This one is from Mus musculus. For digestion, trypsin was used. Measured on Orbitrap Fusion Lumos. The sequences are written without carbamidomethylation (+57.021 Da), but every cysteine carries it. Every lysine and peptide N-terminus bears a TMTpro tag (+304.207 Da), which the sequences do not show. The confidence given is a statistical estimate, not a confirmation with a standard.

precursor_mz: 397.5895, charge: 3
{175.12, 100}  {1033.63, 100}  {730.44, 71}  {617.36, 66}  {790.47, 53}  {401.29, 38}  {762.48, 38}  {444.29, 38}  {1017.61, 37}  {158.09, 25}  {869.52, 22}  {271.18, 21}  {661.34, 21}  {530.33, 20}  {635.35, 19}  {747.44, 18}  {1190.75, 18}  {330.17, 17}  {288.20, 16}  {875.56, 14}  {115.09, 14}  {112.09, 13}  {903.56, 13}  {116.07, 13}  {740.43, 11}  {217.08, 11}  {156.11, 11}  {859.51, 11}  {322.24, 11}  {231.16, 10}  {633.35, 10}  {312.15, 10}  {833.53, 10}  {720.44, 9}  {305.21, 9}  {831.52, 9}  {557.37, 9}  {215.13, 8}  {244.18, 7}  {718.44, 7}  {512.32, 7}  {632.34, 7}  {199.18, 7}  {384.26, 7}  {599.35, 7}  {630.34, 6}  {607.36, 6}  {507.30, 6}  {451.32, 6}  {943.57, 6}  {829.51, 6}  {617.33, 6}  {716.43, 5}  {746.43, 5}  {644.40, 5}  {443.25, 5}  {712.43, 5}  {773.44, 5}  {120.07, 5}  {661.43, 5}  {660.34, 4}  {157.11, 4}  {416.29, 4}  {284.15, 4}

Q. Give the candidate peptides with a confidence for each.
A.
#1 RLSELLR, 99%

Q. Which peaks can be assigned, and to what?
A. 112.09: R-NH3 immonium; 157.11: y1-H2O; 158.09: y1-NH3; 175.12: y1; 217.08: internal-SE; 231.16: b1^2; 271.18: y2-NH3; 288.20: y2; 305.21: intact tag; 312.15: internal-LSE-H2O; 330.17: internal-LSE; 384.26: y3-NH3; 401.29: y3; 443.25: internal-LSEL; 512.32: y4-H2O; 530.33: y4; 557.37: b2-NH3; 599.35: y5-H2O; 617.36: y5; 644.40: b3-NH3; 661.43: b3; 712.43: y6-H2O; 730.44: y6; 762.48: a4; 773.44: b4-NH3; 790.47: b4; 875.56: a5; 903.56: b5; 1190.75: parent

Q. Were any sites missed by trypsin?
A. The chain stayed uncut after R1, which makes 1.

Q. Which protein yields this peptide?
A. Heat shock protein HSP 90-beta (Hsp90ab1, P11499), residues 450 to 456 (not unique: other genes encoding it, 1).

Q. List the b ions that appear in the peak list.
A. b1, b3, b4 and b5.

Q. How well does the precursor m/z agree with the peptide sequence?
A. The calculated m/z comes out at 397.5895, for an error of -0.1 ppm.